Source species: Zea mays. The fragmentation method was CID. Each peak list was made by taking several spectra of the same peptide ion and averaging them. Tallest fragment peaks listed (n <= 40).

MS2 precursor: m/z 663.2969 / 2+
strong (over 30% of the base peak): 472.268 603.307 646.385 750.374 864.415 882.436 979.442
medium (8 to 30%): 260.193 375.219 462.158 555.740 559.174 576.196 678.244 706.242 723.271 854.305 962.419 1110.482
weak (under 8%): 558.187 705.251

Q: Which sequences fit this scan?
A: SGAMDNFMPDLK, very strong, 99%

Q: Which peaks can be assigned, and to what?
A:
m/z 260.193: y2
m/z 375.219: y3
m/z 462.158: b5
m/z 472.268: y4
m/z 555.740: y9(2+)
m/z 558.187: b6-18
m/z 559.174: b6-17
m/z 576.196: b6
m/z 603.307: y5
m/z 705.251: b7-18
m/z 706.242: b7-17
m/z 723.271: b7
m/z 750.374: y6
m/z 854.305: b8
m/z 864.415: y7
m/z 962.419: y8-17
m/z 979.442: y8
m/z 1110.482: y9

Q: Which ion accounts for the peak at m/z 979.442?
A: m/z 979.442 is labelled y8, which refers to the last 8 residues (DNFMPDLK), charge 1+.

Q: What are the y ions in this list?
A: y2, y3, y4, y5, y6, y7, y8 and y9.